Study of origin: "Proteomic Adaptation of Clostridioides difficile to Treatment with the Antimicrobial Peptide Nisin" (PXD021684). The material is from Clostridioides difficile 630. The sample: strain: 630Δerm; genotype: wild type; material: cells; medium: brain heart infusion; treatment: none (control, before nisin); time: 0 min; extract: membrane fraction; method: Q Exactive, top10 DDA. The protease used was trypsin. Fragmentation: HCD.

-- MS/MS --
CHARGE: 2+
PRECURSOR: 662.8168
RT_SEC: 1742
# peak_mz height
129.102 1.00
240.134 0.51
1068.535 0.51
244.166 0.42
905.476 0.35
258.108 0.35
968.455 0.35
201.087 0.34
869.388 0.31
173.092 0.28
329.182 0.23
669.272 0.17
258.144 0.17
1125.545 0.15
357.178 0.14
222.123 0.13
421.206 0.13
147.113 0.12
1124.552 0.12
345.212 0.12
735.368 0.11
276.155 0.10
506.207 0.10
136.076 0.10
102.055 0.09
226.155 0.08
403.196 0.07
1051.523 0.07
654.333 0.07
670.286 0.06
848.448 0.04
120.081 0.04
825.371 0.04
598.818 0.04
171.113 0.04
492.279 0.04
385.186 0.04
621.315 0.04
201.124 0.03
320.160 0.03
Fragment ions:
- 102.06: imm E
- 129.10: y1-H2O
- 136.08: imm Y
- 147.11: y1
- 173.09: a2
- 201.09: b2
- 258.11: b3
- 258.14: y2-H2O
- 276.16: y2
- 329.18: a4
- 357.18: b4
- 506.21: y4
- 669.27: y5
- 869.39: y7
- 968.46: y8
- 1124.55: y10
Likeliest peptide: AEGVVSIYDDEK (99%)
Elemental formula: C57H89N13O23; Calculated mass: 1323.6194 Da; Bond coverage: 8 of 11; Protein match: Flagellar biosynthesis protein FlhA (flhA, Q18CZ8)